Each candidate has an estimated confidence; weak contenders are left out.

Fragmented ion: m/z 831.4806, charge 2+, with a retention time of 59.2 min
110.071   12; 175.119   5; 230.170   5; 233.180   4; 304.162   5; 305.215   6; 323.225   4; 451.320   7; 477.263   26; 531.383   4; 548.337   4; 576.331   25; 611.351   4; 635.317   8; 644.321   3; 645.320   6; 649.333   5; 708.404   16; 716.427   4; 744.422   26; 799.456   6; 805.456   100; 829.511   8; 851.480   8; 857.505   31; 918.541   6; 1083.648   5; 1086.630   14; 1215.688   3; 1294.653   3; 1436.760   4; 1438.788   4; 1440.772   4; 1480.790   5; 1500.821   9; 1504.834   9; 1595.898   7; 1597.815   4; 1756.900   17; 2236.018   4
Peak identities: y1 +K[TMTpro] (451.320); y2 +C[Carbamidomethyl] (611.351); y3 +P (708.404); y4 +P (805.456); y5 +L (918.541); y7 +PA (1086.630); b2 +[TMTpro]-GD (477.263); b3 +V (576.331); b5 +PA (744.422); b6 +L (857.505); a3 (548.337); a5 (716.427); a6 (829.511); whole tag (305.215)
Possible sequences:
1. [TMTpro]-GDVPALPPC[Carbamidomethyl]K[TMTpro], secure
Monoisotopic mass: 1660.9468 Da | Precursor error: -0.1 ppm | Matched intensity: 64% | Cleavages seen: 7 of 9 | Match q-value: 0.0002 | From protein: Mitochondrial-processing peptidase subunit beta (Pmpcb, Q03346) | Protein positions: 269-278 | Observed mass: 1660.947 Da

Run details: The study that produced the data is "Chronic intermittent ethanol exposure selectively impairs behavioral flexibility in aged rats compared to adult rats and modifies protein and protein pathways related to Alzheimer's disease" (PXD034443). Taxon: Rattus norvegicus. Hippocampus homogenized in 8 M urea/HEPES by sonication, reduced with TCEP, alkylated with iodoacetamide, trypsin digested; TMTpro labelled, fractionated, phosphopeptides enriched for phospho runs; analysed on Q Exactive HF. The protein sample was treated with trypsin for digestion. Instrument | Q Exactive HF.